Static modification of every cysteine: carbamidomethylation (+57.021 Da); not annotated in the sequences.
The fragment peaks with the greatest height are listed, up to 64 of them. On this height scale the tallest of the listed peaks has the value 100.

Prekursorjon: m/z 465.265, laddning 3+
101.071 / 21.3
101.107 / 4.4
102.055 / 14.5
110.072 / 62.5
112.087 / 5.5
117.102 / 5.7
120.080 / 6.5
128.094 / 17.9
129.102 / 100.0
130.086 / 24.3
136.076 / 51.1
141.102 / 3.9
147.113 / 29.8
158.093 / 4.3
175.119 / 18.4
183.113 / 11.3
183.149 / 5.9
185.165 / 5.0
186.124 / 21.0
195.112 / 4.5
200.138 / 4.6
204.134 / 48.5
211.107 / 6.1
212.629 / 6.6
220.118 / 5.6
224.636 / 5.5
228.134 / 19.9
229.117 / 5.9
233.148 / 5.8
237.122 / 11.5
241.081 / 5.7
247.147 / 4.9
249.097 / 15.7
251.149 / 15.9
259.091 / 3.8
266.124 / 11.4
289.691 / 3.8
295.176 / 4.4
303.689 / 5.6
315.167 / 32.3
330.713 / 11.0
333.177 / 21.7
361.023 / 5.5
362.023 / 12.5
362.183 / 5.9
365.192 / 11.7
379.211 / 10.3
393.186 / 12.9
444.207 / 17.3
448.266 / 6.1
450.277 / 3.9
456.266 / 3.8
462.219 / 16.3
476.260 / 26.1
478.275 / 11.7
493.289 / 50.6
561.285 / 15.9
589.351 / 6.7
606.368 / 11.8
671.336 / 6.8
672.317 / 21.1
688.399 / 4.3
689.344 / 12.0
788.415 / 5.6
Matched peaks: y1 (147.113), y2 (204.134), y3 (333.177), y4 (462.219), y5 (561.285), y6 (689.344), y7 (788.415), b4 (493.289), b4^2 (247.147), b5 (606.368), b5^2 (303.689), y1-H2O (129.102), y1-NH3 (130.086), y2-H2O (186.124), y3-H2O (315.167), y4-H2O (444.207), y6-H2O (671.336), y6-NH3 (672.317), b4-NH3 (476.260), b5-NH3 (589.351), b5-NH3^2 (295.176), a1 (101.107), int(VQ-CO) (200.138), int(VE-H2O) (211.107), int(VQ) (228.134), int(VE) (229.117), int(EE-H2O) (241.081), int(HL) (251.149), int(EE) (259.091), int(QH) (266.124), int(VQH) (365.192), int(QHL) (379.211), int(VQHL) (478.275), immonium Q (101.071), immonium E (102.055), immonium H (110.072)
Candidate: KVQHLVQVEEGK (very strong, 99%)
Modified residues: none
Elemental formula: C61H104N18O19
Calculated mass: 1392.7725 Da
Intensity explained: 73%
Bond coverage: 8 of 11
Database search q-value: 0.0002
From protein: Large ribosomal subunit protein uL30 (rpmD, A0A1I7NCP3)
Protein positions: 52-63

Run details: The material is from Hyphomicrobium sp. MC8b. Experimental condition: strain: MC8b; material: cells; medium: mineral minimal medium; time: exponential phase; genome: PRJEB40967. Proteins were proteolysed with trypsin. Acquisition was done on Q Exactive HF.